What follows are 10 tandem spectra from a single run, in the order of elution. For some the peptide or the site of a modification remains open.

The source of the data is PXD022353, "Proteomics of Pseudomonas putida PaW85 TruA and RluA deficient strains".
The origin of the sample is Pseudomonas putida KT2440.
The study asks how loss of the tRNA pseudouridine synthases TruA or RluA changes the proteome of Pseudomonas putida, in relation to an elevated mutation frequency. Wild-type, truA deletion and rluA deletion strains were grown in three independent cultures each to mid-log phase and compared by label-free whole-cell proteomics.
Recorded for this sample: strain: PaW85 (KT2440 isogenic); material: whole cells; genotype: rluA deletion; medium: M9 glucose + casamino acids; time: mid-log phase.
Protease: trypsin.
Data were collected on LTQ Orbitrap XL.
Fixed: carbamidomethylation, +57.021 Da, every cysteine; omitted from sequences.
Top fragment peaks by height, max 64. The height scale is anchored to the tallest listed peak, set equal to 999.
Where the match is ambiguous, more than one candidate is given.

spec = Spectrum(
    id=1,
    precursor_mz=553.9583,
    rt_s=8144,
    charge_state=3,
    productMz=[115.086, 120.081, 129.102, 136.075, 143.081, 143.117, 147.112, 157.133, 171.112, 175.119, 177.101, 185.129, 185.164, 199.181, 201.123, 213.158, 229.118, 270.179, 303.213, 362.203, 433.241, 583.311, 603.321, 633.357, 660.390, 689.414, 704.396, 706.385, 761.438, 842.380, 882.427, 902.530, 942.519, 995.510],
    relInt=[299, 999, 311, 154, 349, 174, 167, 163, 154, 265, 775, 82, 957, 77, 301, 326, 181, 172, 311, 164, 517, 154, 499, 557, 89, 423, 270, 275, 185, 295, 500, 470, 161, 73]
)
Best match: LAEENGIDLATVAGTGK selected as M+1 (90%)
Explained peaks: 129.102 [y1-H2O]; 147.112 [y1]; 157.133 [a2]; 185.129 [b2]; 362.203 [y4]; 433.241 [y5]; 633.357 [y7]; 704.396 [y8]; 842.380 [b8]

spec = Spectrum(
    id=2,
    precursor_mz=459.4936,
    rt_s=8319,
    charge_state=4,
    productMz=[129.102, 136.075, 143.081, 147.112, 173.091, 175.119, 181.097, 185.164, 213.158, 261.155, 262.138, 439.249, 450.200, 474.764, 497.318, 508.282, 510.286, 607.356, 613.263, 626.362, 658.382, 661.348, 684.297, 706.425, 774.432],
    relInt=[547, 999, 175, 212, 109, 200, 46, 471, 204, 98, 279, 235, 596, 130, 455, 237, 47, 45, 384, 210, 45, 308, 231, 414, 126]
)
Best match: RIINEPTAAALAYGMDK selected as M+1 (90%)
Explained peaks: 129.102 [y1-H2O]; 136.075 [immonium Y]; 143.081 [AA internal]; 147.112 [y1]; 173.091 [TA internal]; 262.138 [y2]; 439.249 [b8-H2O²⁺]; 450.200 [y4]; 474.764 [b9-H2O²⁺]; 497.318 [b4]; 510.286 [b10-H2O²⁺]; 613.263 [y5]; 626.362 [b5]; 684.297 [y6]

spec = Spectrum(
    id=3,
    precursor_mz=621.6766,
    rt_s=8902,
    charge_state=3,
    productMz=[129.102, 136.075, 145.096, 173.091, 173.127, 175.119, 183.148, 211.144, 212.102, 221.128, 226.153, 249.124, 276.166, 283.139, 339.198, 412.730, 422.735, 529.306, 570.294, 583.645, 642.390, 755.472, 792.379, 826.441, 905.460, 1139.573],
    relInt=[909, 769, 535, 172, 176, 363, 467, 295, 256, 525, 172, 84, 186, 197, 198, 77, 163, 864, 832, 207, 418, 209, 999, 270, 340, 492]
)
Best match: LPNALTLPHIGSATAETR selected as M+1 (90%)
Explained peaks: 145.096 [AT-CO internal]; 173.091 [AT internal]; 175.119 [y1]; 183.148 [a2]; 211.144 [b2]; 212.102 [PN internal]; 276.166 [y2]; 283.139 [PNA internal]; 570.294 [y11²⁺]; 583.645 [y17³⁺]; 792.379 [y8]; 826.441 [y16²⁺]; 905.460 [y9]; 1139.573 [y11]

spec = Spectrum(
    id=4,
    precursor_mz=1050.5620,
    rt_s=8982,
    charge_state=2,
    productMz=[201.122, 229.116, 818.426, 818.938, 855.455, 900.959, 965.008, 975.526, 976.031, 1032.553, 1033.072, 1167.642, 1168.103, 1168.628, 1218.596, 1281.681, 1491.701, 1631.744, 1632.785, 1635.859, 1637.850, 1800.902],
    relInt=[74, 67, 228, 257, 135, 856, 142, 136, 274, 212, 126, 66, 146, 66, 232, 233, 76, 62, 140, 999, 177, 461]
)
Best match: GLKPVLCIGETLEEREAGK selected as M+1 (90%)
Explained peaks: 900.959 [y16²⁺]; 965.008 [y17²⁺]; 1168.628 [b11]; 1218.596 [y11]; 1491.701 [y13]; 1800.902 [y16]

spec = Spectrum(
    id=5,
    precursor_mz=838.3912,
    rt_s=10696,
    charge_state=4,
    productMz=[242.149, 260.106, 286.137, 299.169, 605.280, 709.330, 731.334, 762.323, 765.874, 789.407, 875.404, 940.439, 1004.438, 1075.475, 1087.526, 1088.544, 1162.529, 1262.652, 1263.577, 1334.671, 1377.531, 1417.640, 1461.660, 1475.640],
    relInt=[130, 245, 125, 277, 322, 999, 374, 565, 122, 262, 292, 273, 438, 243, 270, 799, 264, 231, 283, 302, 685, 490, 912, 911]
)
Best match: NALEEAGFKAADAEIVMQ(+0.98)PTTSAELDQDGAEK (55%); NALEEAGFKAADAEIVMQPTTSAELDQDGAEK selected as M+1 (30%)
Explained peaks under the best match: 299.169 [b3]; 709.330 [b14²⁺]; 731.334 [y14²⁺]; 762.323 [y7]; 765.874 [b15²⁺]; 875.404 [y8]; 1004.438 [y9]; 1075.475 [y10]; 1162.529 [y11]; 1263.577 [y12]; 1417.640 [b14]; 1461.660 [y14]

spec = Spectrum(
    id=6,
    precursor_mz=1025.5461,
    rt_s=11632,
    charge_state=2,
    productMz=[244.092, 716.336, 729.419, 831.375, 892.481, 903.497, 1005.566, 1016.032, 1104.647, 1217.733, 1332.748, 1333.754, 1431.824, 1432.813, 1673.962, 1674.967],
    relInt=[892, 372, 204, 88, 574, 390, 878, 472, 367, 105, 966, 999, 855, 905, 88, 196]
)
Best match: NEMGGKVDLVIYSLASPVR selected as M+2 (99%)
Explained peaks: 244.092 [b2]; 716.336 [b7]; 729.419 [y7]; 831.375 [b8]; 892.481 [y8]; 1005.566 [y9]; 1016.032 [prec-NH3²⁺]; 1104.647 [y10]; 1217.733 [y11]; 1332.748 [y12]; 1333.754 [y12 M+1]; 1431.824 [y13]; 1673.962 [y16]; 1674.967 [y16 M+1]

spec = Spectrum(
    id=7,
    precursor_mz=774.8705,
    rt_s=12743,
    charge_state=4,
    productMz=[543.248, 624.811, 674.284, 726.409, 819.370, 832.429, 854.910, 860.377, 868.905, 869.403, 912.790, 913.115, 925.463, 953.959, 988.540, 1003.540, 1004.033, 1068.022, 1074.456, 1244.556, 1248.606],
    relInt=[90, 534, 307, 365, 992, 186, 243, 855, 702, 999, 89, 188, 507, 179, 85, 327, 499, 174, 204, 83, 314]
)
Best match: SRLLDGIEDHVDDDGVLGLDVWMSHGDK selected as M+3 (90%)
Explained peaks: 543.248 [y5]; 674.284 [y6]; 819.370 [b15²⁺]; 860.377 [y7]; 868.905 [b16²⁺]; 869.403 [b16²⁺ M+1]; 925.463 [b17²⁺]; 953.959 [b18²⁺]; 1068.022 [b20²⁺]; 1074.456 [y9]; 1244.556 [y11]

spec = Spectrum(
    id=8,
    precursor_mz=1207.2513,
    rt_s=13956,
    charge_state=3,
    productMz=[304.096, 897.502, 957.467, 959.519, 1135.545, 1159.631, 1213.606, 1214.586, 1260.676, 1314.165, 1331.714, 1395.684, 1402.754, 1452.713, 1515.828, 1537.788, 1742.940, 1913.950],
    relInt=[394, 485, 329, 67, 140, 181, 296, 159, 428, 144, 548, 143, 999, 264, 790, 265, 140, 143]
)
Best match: MGDLQGIDYTVGVLQDPFQHFHMGITAENVSAK selected as M+1 (60%); something else (40%)
Explained peaks: 304.096 [b3]; 957.467 [y17²⁺]; 1135.545 [y20²⁺]; 1213.606 [y22²⁺]; 1452.713 [y26²⁺]; 1913.950 [y17]

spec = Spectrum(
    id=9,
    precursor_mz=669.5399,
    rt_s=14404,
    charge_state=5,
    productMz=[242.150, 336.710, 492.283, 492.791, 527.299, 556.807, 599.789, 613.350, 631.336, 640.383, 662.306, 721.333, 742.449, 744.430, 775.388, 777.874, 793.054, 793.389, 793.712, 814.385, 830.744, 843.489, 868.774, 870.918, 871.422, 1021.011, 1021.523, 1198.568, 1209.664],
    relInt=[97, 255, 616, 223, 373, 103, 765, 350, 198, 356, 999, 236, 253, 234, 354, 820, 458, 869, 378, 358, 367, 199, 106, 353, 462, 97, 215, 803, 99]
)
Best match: HLYLLSTGTGLAPFMSVIQDPETYERFEK selected as M+1 (90%)
Explained peaks: 242.150 [GLA internal]; 527.299 [b4]; 599.789 [y9²⁺]; 640.383 [b5]; 721.333 [y11²⁺]; 777.874 [y12²⁺]; 870.918 [y14²⁺]; 871.422 [y6]; 1198.568 [y9]; 1209.664 [b12-H2O]

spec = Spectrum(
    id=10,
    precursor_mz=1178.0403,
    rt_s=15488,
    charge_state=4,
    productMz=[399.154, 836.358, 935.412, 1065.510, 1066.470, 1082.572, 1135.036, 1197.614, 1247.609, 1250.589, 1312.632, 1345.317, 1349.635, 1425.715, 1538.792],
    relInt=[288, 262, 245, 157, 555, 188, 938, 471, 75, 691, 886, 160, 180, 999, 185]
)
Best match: GETEEEYEWCLEQTILKDGQPWDANM(+15.99)ILDDGGDLTELLHK selected as M+2 (30%); GETEEEYEWCIEQTILKDGQPWDANM(+15.99)ILDDGGDLTEILHK selected as M+2 (30%); something else (40%)
Explained peaks under the best match: 399.154 [b4-H2O]; 1082.572 [y10]; 1135.036 [y20²⁺]; 1197.614 [y11]; 1247.609 [y32³⁺]; 1312.632 [y12]; 1425.715 [y13]; 1538.792 [y14]